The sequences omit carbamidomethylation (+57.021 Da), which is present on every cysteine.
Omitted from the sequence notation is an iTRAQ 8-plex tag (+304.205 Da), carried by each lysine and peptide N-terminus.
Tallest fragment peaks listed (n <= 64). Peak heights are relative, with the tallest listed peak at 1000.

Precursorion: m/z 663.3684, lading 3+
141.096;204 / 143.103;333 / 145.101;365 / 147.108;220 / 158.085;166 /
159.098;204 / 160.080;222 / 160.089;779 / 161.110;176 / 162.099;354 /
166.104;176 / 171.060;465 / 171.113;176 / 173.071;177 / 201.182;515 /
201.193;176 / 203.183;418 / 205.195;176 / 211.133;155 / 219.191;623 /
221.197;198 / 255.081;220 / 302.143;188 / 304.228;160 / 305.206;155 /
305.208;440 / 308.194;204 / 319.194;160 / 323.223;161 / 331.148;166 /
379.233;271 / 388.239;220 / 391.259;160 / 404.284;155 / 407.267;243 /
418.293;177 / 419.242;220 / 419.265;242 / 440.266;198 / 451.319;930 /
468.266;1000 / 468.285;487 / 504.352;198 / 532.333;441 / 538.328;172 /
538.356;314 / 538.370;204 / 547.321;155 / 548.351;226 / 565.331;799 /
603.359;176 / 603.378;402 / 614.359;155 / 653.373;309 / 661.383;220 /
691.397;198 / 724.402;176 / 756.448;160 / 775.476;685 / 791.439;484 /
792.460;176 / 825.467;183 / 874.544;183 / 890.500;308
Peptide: YPPIVASMTADSK (confidence 99%)
Modified residues: only the fixed ones; Elemental formula: C75[13C]14H146N20[15N]2O26S; Calculated mass: 1987.0910 Da; Error: -3.8 ppm; Intensity explained: 22%; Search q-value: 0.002; Protein: Large ribosomal subunit protein mL65 (Mrps30, Q9D0G0); Organism: Mus musculus; Measured neutral mass: 1987.083 Da
Labelled peaks:
451.319  y1
565.331  b2
775.476  b4
468.285  b1
538.356  y2
653.373  y3
874.544  b5
825.467  y5
724.402  y4
547.321  b2-18

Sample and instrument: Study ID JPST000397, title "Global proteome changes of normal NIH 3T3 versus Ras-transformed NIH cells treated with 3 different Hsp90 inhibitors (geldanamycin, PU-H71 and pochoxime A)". The origin of the sample is Mus musculus. An isogenic pair of normal and Ras-transformed NIH-3T3 mouse fibroblasts was used to test how three chemically different Hsp90 inhibitors (geldanamycin, PU-H71, pochoxime A) change the proteome, and whether transformed cells are more sensitive. Cells were treated at IC25 doses or with DMSO for 24 h, and the eight conditions were multiplexed with iTRAQ 8-plex in three biological experiments, each fractionated before LC-MS/MS. Sample conditions: material: cultured fibroblast cells; time: 24 h treatment; medium: DMEM with 10% fetal bovine serum; mixed in run: normal NIH-3T3 and Ras-transformed NIH-3T3 cells treated with vehicle (DMSO), geldanamycin, PU-H71 or pochoxime A. Proteins were digested with trypsin. The measurements were made on TripleTOF 5600.